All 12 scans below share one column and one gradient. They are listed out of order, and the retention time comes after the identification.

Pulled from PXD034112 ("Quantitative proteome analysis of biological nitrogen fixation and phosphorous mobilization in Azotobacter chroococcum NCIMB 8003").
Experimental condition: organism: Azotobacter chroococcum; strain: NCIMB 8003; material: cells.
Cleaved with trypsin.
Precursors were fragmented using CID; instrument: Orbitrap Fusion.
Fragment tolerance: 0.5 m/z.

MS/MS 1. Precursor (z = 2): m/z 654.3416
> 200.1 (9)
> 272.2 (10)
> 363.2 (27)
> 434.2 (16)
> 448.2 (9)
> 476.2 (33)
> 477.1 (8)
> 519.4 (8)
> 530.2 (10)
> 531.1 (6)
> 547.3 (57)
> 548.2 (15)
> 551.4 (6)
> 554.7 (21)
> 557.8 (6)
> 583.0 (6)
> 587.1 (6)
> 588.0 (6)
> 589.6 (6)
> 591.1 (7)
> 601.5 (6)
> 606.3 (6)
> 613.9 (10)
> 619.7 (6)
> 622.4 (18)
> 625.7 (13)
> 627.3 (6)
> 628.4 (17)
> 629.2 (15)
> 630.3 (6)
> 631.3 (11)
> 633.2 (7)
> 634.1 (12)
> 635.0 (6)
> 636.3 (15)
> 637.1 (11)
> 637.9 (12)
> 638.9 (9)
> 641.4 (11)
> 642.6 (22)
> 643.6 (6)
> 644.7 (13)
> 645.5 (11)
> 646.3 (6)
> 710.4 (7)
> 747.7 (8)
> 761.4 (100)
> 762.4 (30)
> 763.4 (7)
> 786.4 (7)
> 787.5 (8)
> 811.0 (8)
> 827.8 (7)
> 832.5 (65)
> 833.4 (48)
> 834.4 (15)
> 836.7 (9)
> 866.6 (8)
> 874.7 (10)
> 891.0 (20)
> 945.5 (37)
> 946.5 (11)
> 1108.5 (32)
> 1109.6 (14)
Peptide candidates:
#1 AQYIAPMVQMR - high
Fragment annotation:
y3: 434.2
y6: 761.4
y7: 832.5
y8: 945.5
y9: 1108.5
y9++: 554.7
b2: 200.1
b3: 363.2
b4: 476.2
b5: 547.3
b5-NH3: 530.2
b6-NH3: 627.3
a4: 448.2
precursor-H2O++: 645.5
b4 13C: 477.1
b5 13C: 548.2
y6 13C: 762.4
y8 13C: 946.5
y9 13C: 1109.6
Retention time: 53.4 min

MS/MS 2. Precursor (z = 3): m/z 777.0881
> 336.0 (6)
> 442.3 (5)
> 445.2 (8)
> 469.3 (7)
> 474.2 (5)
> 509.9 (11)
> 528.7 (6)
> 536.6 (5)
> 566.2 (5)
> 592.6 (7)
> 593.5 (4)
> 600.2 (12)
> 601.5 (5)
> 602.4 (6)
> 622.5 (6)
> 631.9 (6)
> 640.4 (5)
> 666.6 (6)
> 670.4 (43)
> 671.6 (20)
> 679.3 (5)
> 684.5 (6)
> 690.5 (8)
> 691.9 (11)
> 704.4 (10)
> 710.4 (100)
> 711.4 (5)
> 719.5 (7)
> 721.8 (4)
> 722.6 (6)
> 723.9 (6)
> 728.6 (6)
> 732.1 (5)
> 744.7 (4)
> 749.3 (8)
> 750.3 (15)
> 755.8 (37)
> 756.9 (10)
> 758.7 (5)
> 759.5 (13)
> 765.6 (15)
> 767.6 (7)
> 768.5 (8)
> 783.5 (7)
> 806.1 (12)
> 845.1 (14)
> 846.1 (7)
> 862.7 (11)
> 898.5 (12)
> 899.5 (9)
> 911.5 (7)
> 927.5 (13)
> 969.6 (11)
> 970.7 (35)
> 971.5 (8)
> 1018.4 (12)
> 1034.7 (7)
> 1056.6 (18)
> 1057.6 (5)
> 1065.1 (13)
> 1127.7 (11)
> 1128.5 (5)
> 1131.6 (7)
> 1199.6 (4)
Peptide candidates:
#1 M[Oxidation]NKSELIDAIAASADIPKAAAGR - high
Fragment annotation:
y5: 445.2
y7: 670.4
y8: 783.5
y9: 898.5
y10: 969.6
y11: 1056.6
y12: 1127.7
y13++: 600.2
y15++: 691.9
y16++: 749.3
y17++: 806.1
y18++: 862.7
y19++: 927.5
y20++: 970.7
y21++: 1034.7
b6: 719.5
b8++: 474.2
b9: 1018.4
b9++: 509.9
b10: 1131.6
y8-H2O or b15-NH3++: 765.6
y7 13C: 671.6
y11 13C: 1057.6
y12 13C: 1128.5
Retention time: 58.9 min

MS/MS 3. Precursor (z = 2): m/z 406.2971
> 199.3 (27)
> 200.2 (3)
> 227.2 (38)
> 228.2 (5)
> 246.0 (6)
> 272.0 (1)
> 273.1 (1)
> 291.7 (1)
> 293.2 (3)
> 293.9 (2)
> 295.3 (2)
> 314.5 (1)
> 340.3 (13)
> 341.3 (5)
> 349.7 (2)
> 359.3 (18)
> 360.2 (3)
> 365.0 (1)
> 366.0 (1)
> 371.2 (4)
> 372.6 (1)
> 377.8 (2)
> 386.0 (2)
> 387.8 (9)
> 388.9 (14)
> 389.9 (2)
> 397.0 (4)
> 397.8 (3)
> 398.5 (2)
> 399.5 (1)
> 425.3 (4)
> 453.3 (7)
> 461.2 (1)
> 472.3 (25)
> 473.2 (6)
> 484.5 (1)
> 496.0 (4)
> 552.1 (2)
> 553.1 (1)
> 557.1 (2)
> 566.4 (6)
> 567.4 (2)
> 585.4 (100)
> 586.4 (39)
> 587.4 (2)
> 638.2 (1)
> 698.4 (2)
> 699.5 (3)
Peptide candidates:
#1 ILLLLAR - fairly high
Fragment annotation:
y2: 246.0
y3: 359.3
y4: 472.3
y5: 585.4
y5++: 293.2
y6: 698.4
y6++: 349.7
b2: 227.2
b3: 340.3
b4: 453.3
b5: 566.4
a2: 199.3
a4: 425.3
y3 13C: 360.2
y4 13C: 473.2
y5 13C: 586.4
Retention time: 61.9 min

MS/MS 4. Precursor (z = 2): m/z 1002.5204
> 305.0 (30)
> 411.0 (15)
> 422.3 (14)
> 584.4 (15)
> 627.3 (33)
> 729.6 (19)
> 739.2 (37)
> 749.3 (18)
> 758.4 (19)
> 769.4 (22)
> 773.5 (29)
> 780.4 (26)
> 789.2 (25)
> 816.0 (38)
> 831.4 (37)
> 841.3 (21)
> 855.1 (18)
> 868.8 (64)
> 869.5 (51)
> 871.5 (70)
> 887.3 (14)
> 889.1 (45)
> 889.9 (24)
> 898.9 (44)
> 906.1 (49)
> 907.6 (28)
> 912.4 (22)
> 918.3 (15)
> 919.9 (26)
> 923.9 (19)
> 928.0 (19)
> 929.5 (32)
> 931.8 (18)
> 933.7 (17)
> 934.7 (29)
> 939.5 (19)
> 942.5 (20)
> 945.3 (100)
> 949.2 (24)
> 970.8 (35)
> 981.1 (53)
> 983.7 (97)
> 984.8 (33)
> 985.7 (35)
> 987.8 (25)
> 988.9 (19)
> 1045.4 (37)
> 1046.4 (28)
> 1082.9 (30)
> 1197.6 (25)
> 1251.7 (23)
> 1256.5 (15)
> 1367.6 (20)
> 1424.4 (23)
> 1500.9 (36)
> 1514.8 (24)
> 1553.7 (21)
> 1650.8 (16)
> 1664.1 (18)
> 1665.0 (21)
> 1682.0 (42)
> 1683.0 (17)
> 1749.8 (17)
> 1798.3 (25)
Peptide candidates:
#1 HANPC[Carbamidomethyl]GVAVVPENEGGIRK - high
Fragment annotation:
y7: 773.5
y11: 1197.6
y13: 1367.6
y16: 1682.0
y17++: 898.9
b18++: 929.5
y12-NH3: 1251.7
b3-H2O: 305.0
b8-H2O: 789.2
b15-NH3: 1514.8
y16 13C: 1683.0
Retention time: 32.1 min

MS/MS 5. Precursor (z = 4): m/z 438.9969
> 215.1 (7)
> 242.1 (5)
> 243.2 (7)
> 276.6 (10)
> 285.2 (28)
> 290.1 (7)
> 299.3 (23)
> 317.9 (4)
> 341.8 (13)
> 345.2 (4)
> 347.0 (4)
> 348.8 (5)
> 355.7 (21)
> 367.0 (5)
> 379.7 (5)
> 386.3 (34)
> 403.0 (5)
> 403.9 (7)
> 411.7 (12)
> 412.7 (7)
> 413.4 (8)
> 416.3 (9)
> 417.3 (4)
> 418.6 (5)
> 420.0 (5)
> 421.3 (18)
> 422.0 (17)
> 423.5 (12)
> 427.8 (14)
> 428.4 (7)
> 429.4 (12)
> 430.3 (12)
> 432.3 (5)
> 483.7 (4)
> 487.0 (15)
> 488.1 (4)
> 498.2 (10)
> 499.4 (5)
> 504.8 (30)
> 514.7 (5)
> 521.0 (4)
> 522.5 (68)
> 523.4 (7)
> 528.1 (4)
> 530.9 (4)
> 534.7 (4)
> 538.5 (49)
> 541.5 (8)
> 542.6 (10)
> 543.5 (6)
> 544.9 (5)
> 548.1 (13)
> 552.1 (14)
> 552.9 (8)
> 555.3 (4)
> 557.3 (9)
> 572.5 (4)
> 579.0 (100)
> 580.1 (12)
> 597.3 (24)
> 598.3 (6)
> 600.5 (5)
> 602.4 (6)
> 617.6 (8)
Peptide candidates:
#1 IHC[Carbamidomethyl]SVLAEDAIKAAVR - high
Fragment annotation:
y3: 345.2
y4: 416.3
y9++: 487.0
y10++: 522.5
y11++: 579.0
y11+++: 386.3
b4: 498.2
b5: 597.3
b5++: 299.3
b6++: 355.7
b5 13C: 598.3
Retention time: 48.0 min

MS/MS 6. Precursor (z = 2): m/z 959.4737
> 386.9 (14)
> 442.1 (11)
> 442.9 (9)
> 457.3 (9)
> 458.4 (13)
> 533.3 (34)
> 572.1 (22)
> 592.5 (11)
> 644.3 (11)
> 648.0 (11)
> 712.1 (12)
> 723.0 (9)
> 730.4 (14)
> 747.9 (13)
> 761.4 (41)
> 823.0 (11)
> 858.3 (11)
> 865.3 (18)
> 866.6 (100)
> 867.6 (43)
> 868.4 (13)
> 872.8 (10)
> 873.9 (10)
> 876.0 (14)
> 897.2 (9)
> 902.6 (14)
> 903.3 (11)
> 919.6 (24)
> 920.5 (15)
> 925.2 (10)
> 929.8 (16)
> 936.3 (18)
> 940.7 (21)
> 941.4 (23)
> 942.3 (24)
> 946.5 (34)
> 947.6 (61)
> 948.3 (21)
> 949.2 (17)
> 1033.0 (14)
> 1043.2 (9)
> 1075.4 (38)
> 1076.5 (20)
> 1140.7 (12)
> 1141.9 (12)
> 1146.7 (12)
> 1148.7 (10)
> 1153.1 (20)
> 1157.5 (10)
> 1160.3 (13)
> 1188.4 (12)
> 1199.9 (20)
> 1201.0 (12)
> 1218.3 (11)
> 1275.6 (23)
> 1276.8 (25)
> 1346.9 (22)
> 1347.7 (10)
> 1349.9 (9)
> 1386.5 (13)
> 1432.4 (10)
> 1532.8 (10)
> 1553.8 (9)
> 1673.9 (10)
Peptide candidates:
#1 ADAQADASLKADLDASEAR - high
Fragment annotation:
y5: 533.3
y7: 761.4
y9: 947.6
y10: 1075.4
y11: 1188.4
y12: 1275.6
y13: 1346.9
y15: 1532.8
y17++: 866.6
b5: 457.3
b6: 572.1
b8: 730.4
b12: 1157.5
y8-H2O: 858.3
y10 13C: 1076.5
Retention time: 43.6 min

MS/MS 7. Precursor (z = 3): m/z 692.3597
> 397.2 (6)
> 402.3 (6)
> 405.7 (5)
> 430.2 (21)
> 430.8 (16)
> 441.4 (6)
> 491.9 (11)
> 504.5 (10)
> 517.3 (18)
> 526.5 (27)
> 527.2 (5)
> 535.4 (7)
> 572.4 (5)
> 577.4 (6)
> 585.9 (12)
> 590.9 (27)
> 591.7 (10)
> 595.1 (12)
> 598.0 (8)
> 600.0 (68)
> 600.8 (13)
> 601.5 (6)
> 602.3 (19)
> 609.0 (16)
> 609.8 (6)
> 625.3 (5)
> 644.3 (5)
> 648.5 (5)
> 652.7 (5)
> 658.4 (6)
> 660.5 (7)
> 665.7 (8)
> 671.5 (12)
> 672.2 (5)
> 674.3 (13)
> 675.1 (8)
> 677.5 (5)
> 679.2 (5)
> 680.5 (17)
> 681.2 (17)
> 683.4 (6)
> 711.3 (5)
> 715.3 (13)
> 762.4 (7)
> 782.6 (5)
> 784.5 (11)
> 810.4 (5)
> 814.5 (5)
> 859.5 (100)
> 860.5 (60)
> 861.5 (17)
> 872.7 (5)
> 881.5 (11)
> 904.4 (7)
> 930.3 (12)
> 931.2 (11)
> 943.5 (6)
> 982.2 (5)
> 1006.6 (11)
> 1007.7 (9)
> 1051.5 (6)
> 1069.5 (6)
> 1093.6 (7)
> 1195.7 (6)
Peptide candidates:
#1 IHDC[Carbamidomethyl]ANVATSFPNFVALAK - high
Fragment annotation:
y4: 402.3
y6: 648.5
y7: 762.4
y8: 859.5
y8++: 430.2
y9: 1006.6
y10: 1093.6
y11++: 598.0
b6: 711.3
b7: 810.4
b7++: 405.7
b8: 881.5
b8++: 441.4
b9++: 491.9
b10: 1069.5
b10++: 535.4
b11++: 609.0
b11-H2O++: 600.0
y8 13C: 860.5
y9 13C: 1007.7
Retention time: 65.2 min

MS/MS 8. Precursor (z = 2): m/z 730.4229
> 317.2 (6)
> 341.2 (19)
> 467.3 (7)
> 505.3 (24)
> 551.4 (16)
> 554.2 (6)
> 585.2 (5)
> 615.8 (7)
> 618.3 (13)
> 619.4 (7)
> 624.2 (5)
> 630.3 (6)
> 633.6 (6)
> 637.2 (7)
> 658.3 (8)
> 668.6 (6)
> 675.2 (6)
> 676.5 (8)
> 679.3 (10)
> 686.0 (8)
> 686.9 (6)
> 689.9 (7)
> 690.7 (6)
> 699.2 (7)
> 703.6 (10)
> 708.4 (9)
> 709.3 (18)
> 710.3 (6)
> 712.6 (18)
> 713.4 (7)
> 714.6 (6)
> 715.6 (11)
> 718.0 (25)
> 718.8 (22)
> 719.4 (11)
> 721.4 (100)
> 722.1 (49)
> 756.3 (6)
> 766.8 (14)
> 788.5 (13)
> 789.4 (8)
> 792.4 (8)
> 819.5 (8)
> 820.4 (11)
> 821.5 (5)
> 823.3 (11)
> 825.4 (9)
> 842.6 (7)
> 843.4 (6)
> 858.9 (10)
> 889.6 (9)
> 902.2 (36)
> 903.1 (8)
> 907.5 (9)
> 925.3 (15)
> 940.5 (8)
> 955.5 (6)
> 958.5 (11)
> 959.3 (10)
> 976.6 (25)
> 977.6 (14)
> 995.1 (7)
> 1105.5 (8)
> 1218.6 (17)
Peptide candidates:
#1 QILESTGLLGMIGK - high
Fragment annotation:
y3: 317.2
y5: 505.3
y6: 618.3
y8: 788.5
y9: 889.6
y10: 976.6
y11: 1105.5
y12: 1218.6
b8: 842.6
b9: 955.5
y10-H2O: 958.5
b4-NH3: 467.3
b5-NH3: 554.2
b8-NH3: 825.4
precursor-H2O++: 721.4
y6 13C: 619.4
y8 13C: 789.4
y10 13C: 977.6
Retention time: 73.9 min

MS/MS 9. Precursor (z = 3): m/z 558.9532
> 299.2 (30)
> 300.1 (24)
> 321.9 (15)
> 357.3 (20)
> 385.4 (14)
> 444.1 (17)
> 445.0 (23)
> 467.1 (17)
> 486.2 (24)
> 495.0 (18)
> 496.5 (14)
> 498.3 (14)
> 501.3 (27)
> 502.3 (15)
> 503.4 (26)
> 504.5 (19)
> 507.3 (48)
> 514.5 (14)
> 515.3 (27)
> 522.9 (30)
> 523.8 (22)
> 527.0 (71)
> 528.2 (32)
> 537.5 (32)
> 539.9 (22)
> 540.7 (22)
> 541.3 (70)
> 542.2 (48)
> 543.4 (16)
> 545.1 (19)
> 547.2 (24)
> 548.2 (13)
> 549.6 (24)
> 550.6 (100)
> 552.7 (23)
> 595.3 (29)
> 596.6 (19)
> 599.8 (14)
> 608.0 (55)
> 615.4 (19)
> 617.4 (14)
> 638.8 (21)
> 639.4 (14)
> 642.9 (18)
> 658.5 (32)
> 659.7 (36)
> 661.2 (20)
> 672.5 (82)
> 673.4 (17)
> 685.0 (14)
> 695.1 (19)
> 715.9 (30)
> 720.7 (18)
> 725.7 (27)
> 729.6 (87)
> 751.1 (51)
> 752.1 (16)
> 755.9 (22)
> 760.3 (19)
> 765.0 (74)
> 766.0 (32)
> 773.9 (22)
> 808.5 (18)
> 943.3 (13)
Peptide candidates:
#1 RAEERMAALGEENAK - high
Fragment annotation:
y11++: 595.3
y12++: 659.7
y14+++: 507.3
b3: 357.3
b4: 486.2
b5++: 321.9
b11++: 608.0
b12++: 672.5
b13++: 729.6
b14++: 765.0
y7 or y14++: 760.3
Retention time: 26.0 min

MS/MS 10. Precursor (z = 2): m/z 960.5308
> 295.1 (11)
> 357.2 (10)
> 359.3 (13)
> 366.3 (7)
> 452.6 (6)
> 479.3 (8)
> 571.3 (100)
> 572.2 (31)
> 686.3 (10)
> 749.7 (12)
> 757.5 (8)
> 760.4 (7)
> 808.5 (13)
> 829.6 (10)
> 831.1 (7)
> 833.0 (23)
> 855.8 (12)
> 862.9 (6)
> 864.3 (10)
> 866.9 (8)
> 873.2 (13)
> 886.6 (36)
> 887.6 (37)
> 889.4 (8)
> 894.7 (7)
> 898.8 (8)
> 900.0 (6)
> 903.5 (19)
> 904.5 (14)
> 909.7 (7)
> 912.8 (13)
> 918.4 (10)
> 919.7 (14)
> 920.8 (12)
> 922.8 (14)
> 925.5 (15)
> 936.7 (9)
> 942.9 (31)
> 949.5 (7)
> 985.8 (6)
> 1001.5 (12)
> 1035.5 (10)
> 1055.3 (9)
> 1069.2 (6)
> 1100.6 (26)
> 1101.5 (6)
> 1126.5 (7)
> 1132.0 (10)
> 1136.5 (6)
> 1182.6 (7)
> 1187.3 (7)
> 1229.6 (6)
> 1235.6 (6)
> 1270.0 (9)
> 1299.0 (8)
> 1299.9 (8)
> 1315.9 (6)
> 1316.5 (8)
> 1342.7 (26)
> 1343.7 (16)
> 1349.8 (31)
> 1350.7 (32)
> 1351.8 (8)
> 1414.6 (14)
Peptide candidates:
#1 FFLVANKVDTVDPDIAR - high
Fragment annotation:
y3: 359.3
y5: 571.3
y6: 686.3
y8: 886.6
y9: 1001.5
y10: 1100.6
y12: 1342.7
b2: 295.1
b12: 1349.8
a4: 479.3
y5 13C: 572.2
y10 13C: 1101.5
y12 13C: 1343.7
b12 13C: 1350.7
Retention time: 61.9 min

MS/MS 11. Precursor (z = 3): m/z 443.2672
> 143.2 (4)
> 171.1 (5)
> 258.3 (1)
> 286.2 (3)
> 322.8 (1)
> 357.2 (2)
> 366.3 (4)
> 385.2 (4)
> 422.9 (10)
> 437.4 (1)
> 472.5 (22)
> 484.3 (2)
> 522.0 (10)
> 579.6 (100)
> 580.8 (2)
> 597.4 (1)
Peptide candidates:
#1 GIDVVLSELRAR - high
Fragment annotation:
y6++: 366.3
y7++: 422.9
y8++: 472.5
y9++: 522.0
y10++: 579.6
b2: 171.1
b3: 286.2
b4: 385.2
b5: 484.3
b6: 597.4
a2: 143.2
Retention time: 60.8 min

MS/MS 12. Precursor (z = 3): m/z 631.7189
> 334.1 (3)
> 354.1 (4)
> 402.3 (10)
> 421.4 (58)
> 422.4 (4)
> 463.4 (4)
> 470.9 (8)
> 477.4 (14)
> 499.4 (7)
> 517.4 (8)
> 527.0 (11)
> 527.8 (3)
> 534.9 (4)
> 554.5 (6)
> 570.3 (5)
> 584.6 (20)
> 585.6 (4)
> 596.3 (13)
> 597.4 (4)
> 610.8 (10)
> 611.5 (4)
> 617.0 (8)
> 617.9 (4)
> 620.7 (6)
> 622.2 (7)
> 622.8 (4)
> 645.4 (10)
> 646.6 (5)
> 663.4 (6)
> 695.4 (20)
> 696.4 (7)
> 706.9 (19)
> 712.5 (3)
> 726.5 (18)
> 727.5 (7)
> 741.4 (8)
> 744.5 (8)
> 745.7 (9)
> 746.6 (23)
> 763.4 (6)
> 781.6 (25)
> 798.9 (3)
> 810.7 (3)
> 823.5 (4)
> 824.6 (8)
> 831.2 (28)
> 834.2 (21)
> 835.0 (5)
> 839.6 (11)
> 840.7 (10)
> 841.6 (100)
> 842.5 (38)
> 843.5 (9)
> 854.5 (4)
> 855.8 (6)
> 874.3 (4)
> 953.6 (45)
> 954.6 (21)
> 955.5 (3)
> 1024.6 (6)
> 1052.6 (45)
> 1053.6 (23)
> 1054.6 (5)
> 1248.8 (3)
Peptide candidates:
#1 VLIREDLNVPVKDGVVK - high
Fragment annotation:
y4: 402.3
y5: 517.4
y6: 645.4
y7: 744.5
y8: 841.6
y8++: 421.4
y9++: 470.9
y11++: 584.6
y13++: 706.9
b5: 611.5
b6: 726.5
b7: 839.6
b8: 953.6
b8++: 477.4
b9: 1052.6
b9++: 527.0
b11: 1248.8
b13++: 746.6
b16++: 874.3
y5-H2O: 499.4
y8-H2O: 823.5
y6 13C: 646.6
y8 13C: 842.5
b8 13C: 954.6
b9 13C: 1053.6
Retention time: 47.6 min